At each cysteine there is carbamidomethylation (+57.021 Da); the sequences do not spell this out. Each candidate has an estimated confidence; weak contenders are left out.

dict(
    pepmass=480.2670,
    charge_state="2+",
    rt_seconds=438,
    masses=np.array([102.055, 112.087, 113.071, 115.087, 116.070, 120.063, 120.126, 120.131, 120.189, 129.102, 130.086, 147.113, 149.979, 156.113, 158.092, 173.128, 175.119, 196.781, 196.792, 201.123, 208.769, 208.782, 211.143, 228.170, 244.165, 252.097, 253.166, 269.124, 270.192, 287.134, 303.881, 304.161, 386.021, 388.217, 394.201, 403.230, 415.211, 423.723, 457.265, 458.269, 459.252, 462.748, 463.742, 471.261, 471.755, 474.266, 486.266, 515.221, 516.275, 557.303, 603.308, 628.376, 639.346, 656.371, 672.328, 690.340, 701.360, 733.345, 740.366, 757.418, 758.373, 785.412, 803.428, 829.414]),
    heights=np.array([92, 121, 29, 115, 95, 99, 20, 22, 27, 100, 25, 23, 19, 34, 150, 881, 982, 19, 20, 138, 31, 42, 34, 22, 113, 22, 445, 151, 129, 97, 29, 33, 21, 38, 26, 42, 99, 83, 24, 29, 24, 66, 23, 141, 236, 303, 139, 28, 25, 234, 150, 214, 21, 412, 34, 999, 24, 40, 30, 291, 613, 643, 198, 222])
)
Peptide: LRSEAVER, 99%
PTMs: none; Chemical formula: C39H70N14O14; Calculated mass: 958.5196 Da; Precursor error: -0.2 ppm; Explained intensity: 66%; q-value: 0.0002; Protein's organism: Homo sapiens; Order not fixed by the main ion series: none
Interpreted peaks: 102.055 (immonium E); 112.087 (immonium R-NH3); 158.092 (y1-NH3); 175.119 (y1); 253.166 (b2-NH3); 270.192 (b2); 287.134 (y2-NH3); 304.161 (y2); 403.230 (y3); 415.211 (y7-NH3(2+)); 423.723 (y7(2+)); 458.269 (a4); 471.261 (prec-H2O(2+)); 471.755 (prec-NH3(2+)); 474.266 (y4); 486.266 (b4); 557.303 (b5); 603.308 (y5); 628.376 (a6); 639.346 (b6-NH3); 656.371 (b6); 672.328 (y6-H2O); 690.340 (y6); 757.418 (a7); 785.412 (b7); 829.414 (y7-NH3)

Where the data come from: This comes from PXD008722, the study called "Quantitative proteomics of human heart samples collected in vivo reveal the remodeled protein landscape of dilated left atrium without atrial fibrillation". Organism: Homo sapiens. Conditions of this sample: material: right atrium biopsy; clinical group: mitral valve regurgitation; fraction: 9. Proteins were proteolysed with trypsin. Instrument: Q Exactive (fragmentation by HCD).